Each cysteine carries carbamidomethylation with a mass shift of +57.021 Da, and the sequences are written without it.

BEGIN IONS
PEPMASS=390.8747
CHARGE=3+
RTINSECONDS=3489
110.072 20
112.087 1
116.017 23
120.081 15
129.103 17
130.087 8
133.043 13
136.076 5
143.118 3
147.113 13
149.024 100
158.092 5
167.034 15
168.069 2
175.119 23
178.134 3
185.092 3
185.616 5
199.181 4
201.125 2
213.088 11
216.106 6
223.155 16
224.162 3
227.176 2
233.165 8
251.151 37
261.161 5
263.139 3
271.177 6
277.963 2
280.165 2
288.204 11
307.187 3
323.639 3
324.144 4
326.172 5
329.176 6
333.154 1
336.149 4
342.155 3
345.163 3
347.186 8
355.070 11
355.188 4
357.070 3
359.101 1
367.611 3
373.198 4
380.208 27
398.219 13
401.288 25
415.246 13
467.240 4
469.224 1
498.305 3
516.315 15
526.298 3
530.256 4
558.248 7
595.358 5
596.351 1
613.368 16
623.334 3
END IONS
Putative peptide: HLFCPDLLR
Confidence in the match: 99%
Modifications: only the fixed ones | Formula: C53H83N15O13S | Calculated mass: 1169.6015 Da | Intensity explained: 50% | Bond coverage: 7 of 8 | Species: Homo sapiens | Precursor neutral mass: 1169.602 Da | Residues whose order the peaks leave open: H1-L2
Matched peaks: 110.07 = imm. H; 112.09 = imm. R-NH3; 120.08 = imm. F; 133.04 = imm. C(cam); 158.09 = y1-NH3; 175.12 = y1; 185.09 = int. PD-CO; 199.18 = int. LL-CO; 213.09 = int. PD; 223.16 = a2; 227.18 = int. LL; 233.17 = int. LF-CO; 251.15 = b2; 261.16 = int. LF; 271.18 = y2-NH3; 288.20 = y2; 307.19 = y5^2+; 326.17 = int. PDL; 380.21 = b3-H2O; 398.22 = b3; 401.29 = y3; 498.31 = y4-H2O; 516.32 = y4; 530.26 = a4; 558.25 = b4; 595.36 = y5-H2O; 613.37 = y5

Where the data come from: Sample source (organism): Homo sapiens. Sample conditions: material: liver tissue; method: LC-MS/MS, Q Exactive HF. Enzyme: trypsin. Fragmentation used: HCD.